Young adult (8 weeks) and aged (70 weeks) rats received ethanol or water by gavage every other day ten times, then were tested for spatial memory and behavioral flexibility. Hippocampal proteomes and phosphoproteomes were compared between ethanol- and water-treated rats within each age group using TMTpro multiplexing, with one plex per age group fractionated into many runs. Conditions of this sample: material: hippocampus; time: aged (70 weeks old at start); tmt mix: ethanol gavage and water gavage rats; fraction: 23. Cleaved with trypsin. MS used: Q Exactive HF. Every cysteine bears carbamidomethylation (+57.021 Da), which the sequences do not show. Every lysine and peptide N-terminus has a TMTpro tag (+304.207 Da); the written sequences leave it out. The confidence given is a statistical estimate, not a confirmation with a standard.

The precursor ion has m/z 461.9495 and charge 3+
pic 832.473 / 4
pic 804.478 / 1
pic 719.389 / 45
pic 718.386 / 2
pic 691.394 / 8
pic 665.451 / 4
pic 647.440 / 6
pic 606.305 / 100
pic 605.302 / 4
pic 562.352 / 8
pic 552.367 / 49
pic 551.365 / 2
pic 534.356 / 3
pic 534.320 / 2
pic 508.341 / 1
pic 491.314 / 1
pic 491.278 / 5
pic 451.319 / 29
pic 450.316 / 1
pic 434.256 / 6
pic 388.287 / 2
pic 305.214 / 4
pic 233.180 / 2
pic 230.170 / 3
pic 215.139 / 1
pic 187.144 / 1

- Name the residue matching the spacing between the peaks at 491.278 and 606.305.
  They sit 115.027 apart, and that matches aspartate (D) (residue mass 115.027).

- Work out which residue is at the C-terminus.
  K = lysine.

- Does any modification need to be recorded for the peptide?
  The answer is no.

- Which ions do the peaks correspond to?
  y1 at 451.319, y2 at 552.367, y3 at 665.451, b1 at 434.256, b2 at 491.278, b3 at 606.305, b4 at 719.389, b5 at 832.473, y2-H2O at 534.356, y3-H2O at 647.440, a4 at 691.394, a5 at 804.478, int. LT-CO at 187.144, int. LT at 215.139, tag ion at 305.214

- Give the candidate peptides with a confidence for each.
  EGDLLTK
Estimated confidence: near certain, 99%